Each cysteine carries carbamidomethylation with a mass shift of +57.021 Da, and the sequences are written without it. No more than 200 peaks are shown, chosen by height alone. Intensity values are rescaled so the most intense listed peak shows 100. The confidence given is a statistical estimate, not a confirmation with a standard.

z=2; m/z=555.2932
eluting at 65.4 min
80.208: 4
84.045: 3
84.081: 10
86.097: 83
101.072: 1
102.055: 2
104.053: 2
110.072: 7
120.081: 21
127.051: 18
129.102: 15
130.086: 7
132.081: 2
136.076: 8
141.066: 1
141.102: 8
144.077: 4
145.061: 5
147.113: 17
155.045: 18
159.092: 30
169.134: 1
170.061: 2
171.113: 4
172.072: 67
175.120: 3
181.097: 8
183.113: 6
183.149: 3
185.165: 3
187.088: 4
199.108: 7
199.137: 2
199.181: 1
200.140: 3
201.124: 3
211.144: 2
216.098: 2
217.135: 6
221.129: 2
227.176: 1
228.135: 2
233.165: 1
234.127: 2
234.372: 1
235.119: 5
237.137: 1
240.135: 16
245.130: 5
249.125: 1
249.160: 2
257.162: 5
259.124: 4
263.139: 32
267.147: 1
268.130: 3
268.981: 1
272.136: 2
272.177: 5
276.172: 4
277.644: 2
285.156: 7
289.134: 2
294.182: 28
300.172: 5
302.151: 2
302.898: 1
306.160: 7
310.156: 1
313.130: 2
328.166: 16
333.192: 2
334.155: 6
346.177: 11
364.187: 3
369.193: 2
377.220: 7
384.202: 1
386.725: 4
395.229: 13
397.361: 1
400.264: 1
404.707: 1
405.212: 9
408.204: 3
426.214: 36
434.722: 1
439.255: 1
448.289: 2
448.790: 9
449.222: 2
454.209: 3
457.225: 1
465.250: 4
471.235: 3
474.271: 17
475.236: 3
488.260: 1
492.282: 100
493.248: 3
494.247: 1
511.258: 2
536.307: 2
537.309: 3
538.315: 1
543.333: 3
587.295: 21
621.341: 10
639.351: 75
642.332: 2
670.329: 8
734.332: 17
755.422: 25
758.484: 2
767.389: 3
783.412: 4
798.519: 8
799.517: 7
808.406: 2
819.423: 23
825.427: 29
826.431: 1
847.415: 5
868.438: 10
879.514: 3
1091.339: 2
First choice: GNLWFPTFK, 99%
Mods: none
From protein: Inner membrane protein CreD (FUT82_03580, A0A0B7GZY7)
Protein positions: 99-107
Observed mass: 1108.572 Da
Identified fragments: 147.113: y1, 294.182: y2, 395.229: y3, 492.282: y4, 639.351: y5, 825.427: y6, 172.072: b2, 285.156: b3, 471.235: b4, 129.102: y1-H2O, 130.086: y1-NH3, 276.172: y2-H2O, 377.220: y3-H2O, 474.271: y4-H2O, 621.341: y5-H2O, 808.406: y6-NH3, 404.707: y6-NH3++, 155.045: b2-NH3, 267.147: b3-H2O, 268.130: b3-NH3, 454.209: b4-NH3, 144.077: a2, 257.162: a3, 171.113: int PT-CO, 181.097: int PT-H2O, 199.108: int PT, 200.140: int NL-CO, 217.135: int FP-CO, 221.129: int TF-CO, 228.135: int NL, 245.130: int FP, 249.125: int TF, 272.177: int LW-CO, 300.172: int LW, 306.160: int WF-CO, 328.166: int FPT-H2O, 334.155: int WF, 346.177: int FPT, 493.248: int FPTF, 84.081: imm. K-NH3, 86.097: imm. L/I, 120.081: imm. F, 159.092: imm. W, 494.247: int FPTF isotope, 826.431: y6 isotope

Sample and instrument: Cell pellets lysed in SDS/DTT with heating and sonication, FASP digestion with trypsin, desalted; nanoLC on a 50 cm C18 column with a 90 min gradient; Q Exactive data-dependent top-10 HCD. The sample: organism: Treponema phagedenis; material: cell pellet. Protease for the digest: trypsin. The spectra were recorded on Q Exactive.